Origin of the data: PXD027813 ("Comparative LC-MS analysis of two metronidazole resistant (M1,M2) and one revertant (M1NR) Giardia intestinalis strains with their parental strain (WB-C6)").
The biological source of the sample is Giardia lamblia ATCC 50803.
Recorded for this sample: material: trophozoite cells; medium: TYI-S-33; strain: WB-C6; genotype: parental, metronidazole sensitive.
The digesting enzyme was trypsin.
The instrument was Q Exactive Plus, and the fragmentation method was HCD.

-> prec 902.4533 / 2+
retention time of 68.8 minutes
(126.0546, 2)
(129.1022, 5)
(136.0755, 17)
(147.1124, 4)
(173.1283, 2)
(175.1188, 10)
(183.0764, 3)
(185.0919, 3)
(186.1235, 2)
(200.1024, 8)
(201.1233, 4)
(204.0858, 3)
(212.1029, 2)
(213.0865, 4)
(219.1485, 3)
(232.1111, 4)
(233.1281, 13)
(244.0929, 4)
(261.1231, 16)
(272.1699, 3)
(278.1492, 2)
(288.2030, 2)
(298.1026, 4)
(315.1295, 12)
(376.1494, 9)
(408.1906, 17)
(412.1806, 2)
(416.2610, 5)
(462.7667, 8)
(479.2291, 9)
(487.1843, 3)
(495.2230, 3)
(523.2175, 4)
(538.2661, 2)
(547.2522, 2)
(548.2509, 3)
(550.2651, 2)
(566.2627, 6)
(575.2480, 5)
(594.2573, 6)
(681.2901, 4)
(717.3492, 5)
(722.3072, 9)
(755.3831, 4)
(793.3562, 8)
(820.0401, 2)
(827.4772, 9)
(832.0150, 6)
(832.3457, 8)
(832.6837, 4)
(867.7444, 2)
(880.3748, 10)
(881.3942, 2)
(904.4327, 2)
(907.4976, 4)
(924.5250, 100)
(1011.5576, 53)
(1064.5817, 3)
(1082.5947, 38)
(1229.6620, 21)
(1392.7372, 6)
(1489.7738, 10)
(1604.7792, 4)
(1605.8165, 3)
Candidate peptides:
1. AQDPYFASPPTNVQIR [99%]
Modifications: none
Molecular formula: C81H122N22O25
Calculated mass: 1802.8951 Da
Error: -1.7 ppm
Backbone bonds with an ion: 11 of 15
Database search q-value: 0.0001
Protein match: Uncharacterized protein (GL50803_009183, A8BEW2)
Taxon: Giardia intestinalis
Precursor neutral mass: 1802.892 Da
Residues the ladder does not order: A1-Q2, P10-V13
Peak annotations:
(126.0546, 2) unassigned
(129.1022, 5) unassigned
(136.0755, 17) imm Y
(147.1124, 4) unassigned
(173.1283, 2) unassigned
(175.1188, 10) y1
(183.0764, 3) b2-NH3
(185.0919, 3) internal SP
(186.1235, 2) unassigned
(200.1024, 8) b2
(201.1233, 4) unassigned
(204.0858, 3) unassigned
(212.1029, 2) unassigned
(213.0865, 4) internal DP
(219.1485, 3) unassigned
(232.1111, 4) unassigned
(233.1281, 13) internal PY-CO
(244.0929, 4) internal QD
(261.1231, 16) internal PY
(272.1699, 3) unassigned
(278.1492, 2) unassigned
(288.2030, 2) y2
(298.1026, 4) b3-NH3
(315.1295, 12) b3
(376.1494, 9) internal DPY
(408.1906, 17) internal PYF
(412.1806, 2) b4
(416.2610, 5) y3
(462.7667, 8) y8++
(479.2291, 9) internal PYFA
(487.1843, 3) unassigned
(495.2230, 3) unassigned
(523.2175, 4) internal DPYF
(538.2661, 2) unassigned
(547.2522, 2) a5
(548.2509, 3) unassigned
(550.2651, 2) unassigned
(566.2627, 6) internal PYFAS
(575.2480, 5) b5
(594.2573, 6) unassigned
(681.2901, 4) unassigned
(717.3492, 5) unassigned
(722.3072, 9) b6
(755.3831, 4) unassigned
(793.3562, 8) b7
(820.0401, 2) unassigned
(827.4772, 9) y7
(832.0150, 6) unassigned
(832.3457, 8) unassigned
(832.6837, 4) unassigned
(867.7444, 2) unassigned
(880.3748, 10) b8
(881.3942, 2) unassigned
(904.4327, 2) unassigned
(907.4976, 4) y8-NH3
(924.5250, 100) y8
(1011.5576, 53) y9
(1064.5817, 3) y10-H2O
(1082.5947, 38) y10
(1229.6620, 21) y11
(1392.7372, 6) y12
(1489.7738, 10) y13
(1604.7792, 4) unassigned
(1605.8165, 3) unassigned